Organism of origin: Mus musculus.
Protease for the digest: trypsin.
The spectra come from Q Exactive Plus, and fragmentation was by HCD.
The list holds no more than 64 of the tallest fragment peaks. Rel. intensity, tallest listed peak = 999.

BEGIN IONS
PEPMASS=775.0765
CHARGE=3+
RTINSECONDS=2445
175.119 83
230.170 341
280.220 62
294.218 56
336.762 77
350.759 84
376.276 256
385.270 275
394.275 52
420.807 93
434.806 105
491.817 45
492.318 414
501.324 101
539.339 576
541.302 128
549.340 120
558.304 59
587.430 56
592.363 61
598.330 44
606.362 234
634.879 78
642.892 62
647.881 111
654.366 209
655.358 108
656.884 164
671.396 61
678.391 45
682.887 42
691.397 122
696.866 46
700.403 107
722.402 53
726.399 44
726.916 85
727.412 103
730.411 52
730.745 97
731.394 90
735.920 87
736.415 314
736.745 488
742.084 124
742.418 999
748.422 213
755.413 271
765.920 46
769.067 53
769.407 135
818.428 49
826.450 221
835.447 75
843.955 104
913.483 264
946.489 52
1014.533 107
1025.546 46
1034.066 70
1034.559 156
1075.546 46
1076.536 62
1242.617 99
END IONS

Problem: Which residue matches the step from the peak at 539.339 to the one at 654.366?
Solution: The spacing of 115.027 matches aspartate (D), whose residue mass is 115.027.

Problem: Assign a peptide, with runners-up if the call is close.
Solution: [+229.1629]-K[+229.1629]LS[+79.9663]VDNNTSATDYK[+229.1629]
Assignment confidence: 99%

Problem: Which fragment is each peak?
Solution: 230.170 tag ion, 294.218 b(1)^2, 350.759 b(2)^2, 376.276 y(1), 385.270 b(3)-H3PO4^2, 434.806 b(4)-H3PO4^2, 492.318 b(5)-H3PO4^2, 539.339 y(2), 541.302 b(5)^2, 549.340 b(6)-H3PO4^2, 587.430 b(1), 598.330 b(6)^2, 606.362 b(7)-H3PO4^2, 654.366 y(3), 656.884 b(8)-H3PO4^2, 696.866 b(8)-H2O^2, 700.403 b(9)-H3PO4^2, 735.920 b(10)-H3PO4^2, 742.418 prec-H3PO4^3, 755.413 y(4), 769.067 prec-H2O^3, 769.407 prec-NH3^3, 826.450 y(5), 843.955 b(12)-H3PO4^2, 913.483 y(6), 1014.533 y(7), 1242.617 y(9)

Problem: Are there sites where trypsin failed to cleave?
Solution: 1; cleavage was missed after K1.

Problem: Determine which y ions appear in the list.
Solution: y1, y2, y3, y4, y5, y6, y7 and y9.